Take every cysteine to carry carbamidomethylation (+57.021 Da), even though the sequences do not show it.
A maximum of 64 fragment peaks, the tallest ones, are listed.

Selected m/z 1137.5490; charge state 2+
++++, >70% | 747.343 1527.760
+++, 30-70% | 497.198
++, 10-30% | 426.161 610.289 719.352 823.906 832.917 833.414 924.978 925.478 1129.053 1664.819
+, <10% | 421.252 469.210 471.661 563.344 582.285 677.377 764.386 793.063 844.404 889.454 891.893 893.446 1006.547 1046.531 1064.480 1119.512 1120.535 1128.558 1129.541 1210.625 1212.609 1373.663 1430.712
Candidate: [-17.0265]-QAGADAIHPGYGFLSENAAFVR
Confidence: 0.99
Modified residues: cyclisation to pyroglutamate on the N-terminus; Molecular formula: C103H148N28O31; Monoisotopic mass: 2273.0865 Da; Share of listed intensity explained: 93%; Bonds covered: 13 of 21; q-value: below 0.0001; Source protein: Propionyl-CoA carboxylase, alpha subunit (pccA, Q1DDA2); Protein positions: 74-95; Protein's organism: Myxococcus xanthus; Residues the ladder does not order: Q1-A2, G3-D5, G12-F13, S15-E16, N17-A18, F20-R22
Matched peaks:
| m/z | ion |
|---|---|
| 421.252 | y_3 +FVR |
| 677.377 | y_6 +NAA |
| 893.446 | y_8 +SE |
| 1006.547 | y_9 +L |
| 1210.625 | y_11 +GF |
| 1373.663 | y_12 +Y |
| 1430.712 | y_13 +G |
| 1527.760 | y_14 +P |
| 764.386 | y_14 2+ |
| 1664.819 | y_15 +H |
| 832.917 | y_15 2+ |
| 889.454 | y_16 2+ +I |
| 924.978 | y_17 2+ +A |
| 1046.531 | y_20 2+ +GAD |
| 426.161 | b_5 |
| 497.198 | b_6 +A |
| 610.289 | b_7 +I |
| 747.343 | b_8 +H |
| 844.404 | b_9 +P |
| 1064.480 | b_11 +GY |
| 891.893 | b_18 2+ |
| 823.906 | y_15-H2O 2+ |
| 582.285 | a_7 |
| 719.352 | a_8 |
| 1128.558 | precursor-H2O 2+ |
| 1129.053 | precursor-NH3 2+ |
| 833.414 | y_15 2+ isotope |
| 925.478 | y_17 2+ isotope |

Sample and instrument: Source species: Myxococcus xanthus DK 1622. Experimental condition: strain: DK1622 background; material: cells. Digestion of the proteins employed trypsin. Acquired on Orbitrap Exploris 480 with HCD.